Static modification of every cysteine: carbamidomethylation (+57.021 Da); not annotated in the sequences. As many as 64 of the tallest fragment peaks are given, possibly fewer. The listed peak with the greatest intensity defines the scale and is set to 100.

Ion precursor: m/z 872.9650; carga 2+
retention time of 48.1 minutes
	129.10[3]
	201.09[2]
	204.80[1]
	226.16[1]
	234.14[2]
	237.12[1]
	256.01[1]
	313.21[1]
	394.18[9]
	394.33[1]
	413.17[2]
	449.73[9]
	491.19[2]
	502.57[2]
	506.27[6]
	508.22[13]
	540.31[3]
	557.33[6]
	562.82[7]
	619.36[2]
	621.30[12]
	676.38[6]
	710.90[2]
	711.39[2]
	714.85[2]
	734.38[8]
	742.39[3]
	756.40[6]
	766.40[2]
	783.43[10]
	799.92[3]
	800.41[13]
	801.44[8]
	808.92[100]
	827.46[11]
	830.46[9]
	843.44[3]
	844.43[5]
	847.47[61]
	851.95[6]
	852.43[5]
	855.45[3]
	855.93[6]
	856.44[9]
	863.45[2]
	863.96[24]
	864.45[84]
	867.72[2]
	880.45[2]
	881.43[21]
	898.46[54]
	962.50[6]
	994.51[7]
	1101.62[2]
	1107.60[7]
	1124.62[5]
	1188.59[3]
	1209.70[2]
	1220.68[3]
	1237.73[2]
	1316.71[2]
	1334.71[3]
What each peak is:
234.14	y2 +SK
394.18	y3 +C
508.22	y4 +N
621.30	y5 +I
734.38	y6 +I
847.47	y7 +I
962.50	y8 +D
1188.59	y10 +PE
313.21	b2 +RR
557.33	b4 +IM
783.43	b6 +PE
898.46	b7 +D
449.73	b7²⁺
506.27	b8²⁺ +I
1124.62	b9 +I
562.82	b9²⁺
619.36	b10²⁺ +I
676.38	b11²⁺ +N
756.40	b12²⁺ +C
799.92	b13²⁺ +S
129.10	y1-H2O
491.19	y4-NH3
540.31	b4-NH3
766.40	b6-NH3
880.45	b7-H2O
881.43	b7-NH3
994.51	b8-NH3
1107.60	b9-NH3
1220.68	b10-NH3
1334.71	b11-NH3
863.96	precursor-H2O²⁺
864.45	precursor-NH3²⁺
First choice: RRIMPEDIIINCSK
Match confidence: confident
Mods: only the fixed ones
Calculated monoisotopic mass: 1743.9124 Da
Matched intensity: 65%
Cleavages seen: 10 of 13
Source protein: DNA topoisomerase 1 (TOP1, P11387)
Location: 375-388
Taxon: Homo sapiens
Measured neutral mass: 1743.915 Da
Residues the ladder does not order: I3-M4, P5-E6

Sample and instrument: The sample under study is from Homo sapiens. Experimental condition: strain: U2OS; treatment: untreated; time: 0 h; extract: His10-SUMO-2 conjugate purification (denaturing). Proteins were digested with trypsin. Spectra were acquired by HCD fragmentation.